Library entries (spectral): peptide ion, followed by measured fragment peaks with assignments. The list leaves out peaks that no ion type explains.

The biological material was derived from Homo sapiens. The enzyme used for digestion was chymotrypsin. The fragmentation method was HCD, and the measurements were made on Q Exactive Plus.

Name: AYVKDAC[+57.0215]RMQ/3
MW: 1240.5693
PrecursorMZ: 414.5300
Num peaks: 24
101.07 2 imm(Q)
130.05 6 y(1)-NH3
133.04 2 imm(C(cam))
136.08 100 imm(Y)
147.08 8 y(1)
207.11 58 a(2)
228.17 7 internal VK
235.11 8 b(2)
235.14 14 internal YV-CO
244.13 2 internal KD
263.14 2 internal YV
343.20 2 internal VKD
434.22 4 y(3)
446.19 9 y(7)-NH3^2
454.71 38 y(7)^2
495.73 2 y(8)-NH3^2
504.24 22 y(8)^2
585.77 8 y(9)^2
594.25 8 y(4)
665.29 23 y(5)
763.28 4 y(6)-NH3
780.31 71 y(6)
891.38 3 y(7)-NH3
908.40 15 y(7)
Match probability: 0.99

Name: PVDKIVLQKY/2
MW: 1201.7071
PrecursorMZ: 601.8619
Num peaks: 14
101.07 40 imm(Q)
136.08 93 imm(Y)
169.13 100 a(2)
182.08 16 y(1)
197.13 38 b(2)
310.18 49 y(2)
312.15 21 b(3)
440.25 25 b(4)
535.32 19 b(5)-H2O
553.34 30 b(5)
652.40 26 b(6)
765.49 23 b(7)
893.54 22 b(8)
1006.59 27 y(8)
Match probability: 0.99